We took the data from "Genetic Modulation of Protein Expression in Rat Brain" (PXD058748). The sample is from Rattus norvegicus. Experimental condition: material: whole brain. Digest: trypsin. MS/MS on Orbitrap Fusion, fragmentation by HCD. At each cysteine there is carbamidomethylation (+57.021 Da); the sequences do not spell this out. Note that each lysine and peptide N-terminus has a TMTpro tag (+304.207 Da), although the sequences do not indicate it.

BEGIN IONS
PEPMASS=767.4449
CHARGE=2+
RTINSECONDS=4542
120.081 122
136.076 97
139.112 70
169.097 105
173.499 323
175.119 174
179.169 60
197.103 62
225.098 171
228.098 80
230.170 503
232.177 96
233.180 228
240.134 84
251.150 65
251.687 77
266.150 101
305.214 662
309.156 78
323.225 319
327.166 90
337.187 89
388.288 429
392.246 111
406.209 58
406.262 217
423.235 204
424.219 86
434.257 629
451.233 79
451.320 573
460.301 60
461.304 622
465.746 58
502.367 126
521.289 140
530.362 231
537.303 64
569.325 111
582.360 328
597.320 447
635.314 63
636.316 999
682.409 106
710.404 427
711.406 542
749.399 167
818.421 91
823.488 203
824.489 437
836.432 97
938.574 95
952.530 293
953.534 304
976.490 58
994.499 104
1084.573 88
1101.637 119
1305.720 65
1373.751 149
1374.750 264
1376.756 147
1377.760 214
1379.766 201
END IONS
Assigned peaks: 451.320 y1 +K, 582.360 y2 +M, 711.406 y3 +E, 824.489 y4 +L, 434.257 b1 +E, 597.320 b2 +Y, 710.404 b3 +L, 823.488 b4 +L, 952.530 b5 +E, 406.262 a1, 569.325 a2, 682.409 a3, 136.076 imm(Y), 305.214 tag ion, 953.534 b5+i
Suggested sequence: EYLLEMK
Posterior probability: 0.99
Elemental formula: C58[13C]14H118N10[15N]4O19S; Intensity explained: 40%; Cleavages seen: 6 of 6; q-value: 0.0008; Neutral mass: 1532.875 Da; Order not shown by the fragments: none